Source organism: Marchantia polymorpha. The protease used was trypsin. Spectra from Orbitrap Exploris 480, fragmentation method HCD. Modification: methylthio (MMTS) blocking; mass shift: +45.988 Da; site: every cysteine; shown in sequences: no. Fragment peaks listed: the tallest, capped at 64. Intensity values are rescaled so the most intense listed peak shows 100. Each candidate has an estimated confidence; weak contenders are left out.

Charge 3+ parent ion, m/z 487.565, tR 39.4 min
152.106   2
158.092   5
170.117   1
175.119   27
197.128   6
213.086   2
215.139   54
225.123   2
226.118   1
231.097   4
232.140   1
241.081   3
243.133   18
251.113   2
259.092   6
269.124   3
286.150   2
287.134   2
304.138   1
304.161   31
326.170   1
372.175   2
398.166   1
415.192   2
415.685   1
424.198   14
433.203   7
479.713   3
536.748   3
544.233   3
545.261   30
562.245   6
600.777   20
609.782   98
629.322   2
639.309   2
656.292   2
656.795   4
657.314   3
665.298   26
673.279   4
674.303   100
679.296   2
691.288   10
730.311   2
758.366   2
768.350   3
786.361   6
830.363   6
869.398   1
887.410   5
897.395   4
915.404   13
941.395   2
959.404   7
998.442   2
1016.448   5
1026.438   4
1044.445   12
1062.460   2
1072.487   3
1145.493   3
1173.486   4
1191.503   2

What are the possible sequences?
LEELEREEEER, high, 99%

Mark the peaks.
mz,ion
175.119,y1
304.161,y2
433.203,y3
562.245,y4
691.288,y5
424.198,y6++
545.261,y8++
609.782,y9++
674.303,y10++
243.133,b2
372.175,b3
158.092,y1-NH3
286.150,y2-H2O
287.134,y2-NH3
415.192,y3-H2O
544.233,y4-H2O
673.279,y5-H2O
830.363,y6-NH3
415.685,y6-NH3++
959.404,y7-NH3
479.713,y7-H2O++
1072.487,y8-NH3
536.748,y8-NH3++
600.777,y9-H2O++
665.298,y10-H2O++
225.123,b2-H2O
215.139,a2
231.097,int. EE-CO
241.081,int. EE-H2O
259.092,int. EE

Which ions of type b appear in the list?
b2 and b3.

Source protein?
Nucleolar GTP-binding protein 1 (Mp_6g16060, A0AAF6BSK5), residues 468 to 478; number of other genes with the same peptide: 1.

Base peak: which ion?
The peak at m/z 674.303 is y10++: the last 10 residues (EELEREEEER), charge 2+.